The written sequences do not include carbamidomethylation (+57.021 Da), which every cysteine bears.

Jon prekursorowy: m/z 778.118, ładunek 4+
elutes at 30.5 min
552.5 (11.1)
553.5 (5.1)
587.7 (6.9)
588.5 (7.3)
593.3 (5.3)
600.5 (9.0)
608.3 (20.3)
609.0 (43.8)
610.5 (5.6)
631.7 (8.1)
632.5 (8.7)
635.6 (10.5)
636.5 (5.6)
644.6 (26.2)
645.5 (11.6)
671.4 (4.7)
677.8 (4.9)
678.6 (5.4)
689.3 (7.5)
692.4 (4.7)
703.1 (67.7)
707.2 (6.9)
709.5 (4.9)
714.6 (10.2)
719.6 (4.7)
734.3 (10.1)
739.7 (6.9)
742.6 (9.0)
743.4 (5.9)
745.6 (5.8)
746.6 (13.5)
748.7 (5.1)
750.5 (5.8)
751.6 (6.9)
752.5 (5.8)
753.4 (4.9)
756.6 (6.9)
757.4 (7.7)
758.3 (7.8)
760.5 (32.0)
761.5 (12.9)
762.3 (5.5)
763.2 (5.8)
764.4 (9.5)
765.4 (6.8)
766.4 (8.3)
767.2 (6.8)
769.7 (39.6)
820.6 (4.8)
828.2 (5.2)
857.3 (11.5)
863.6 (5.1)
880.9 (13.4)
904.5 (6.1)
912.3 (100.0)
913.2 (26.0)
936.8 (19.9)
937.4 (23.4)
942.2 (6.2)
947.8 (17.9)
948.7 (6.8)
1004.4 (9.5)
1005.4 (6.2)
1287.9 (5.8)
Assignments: 912.3 is y18++; 609.0 is b9++; 644.6 is b10++; 947.8 is y19++; 552.5 is b8++; 1004.4 is y20++; 742.6 is y15++; 610.5 is y6; 593.3 is y6-NH3; 863.6 is y17++; 677.8 is y14++
Top hit: QYLHCCLQIAPNQEGM[Oxidation]VQAGGQGHGLAR (prob. 0.90)
Modified residues: oxidation on M16
Matched intensity: 30%
Bond coverage: 7 of 27
Precursor neutral mass: 3108.443 Da
Order not fixed by the main ion series: Q1-Q8, N12-Q13, G15-Q22, G23-R28

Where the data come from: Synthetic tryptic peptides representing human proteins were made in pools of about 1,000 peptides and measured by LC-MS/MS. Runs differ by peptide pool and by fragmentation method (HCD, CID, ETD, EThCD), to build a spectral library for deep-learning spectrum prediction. Sample details: run type: standard; material: synthetic tryptic peptide pool. Fragment spectra were generated by CID and measured on Orbitrap Fusion ETD. MS2 resolution: low (0.5 m/z tolerance). No biological sample was used; the peptides were synthesised.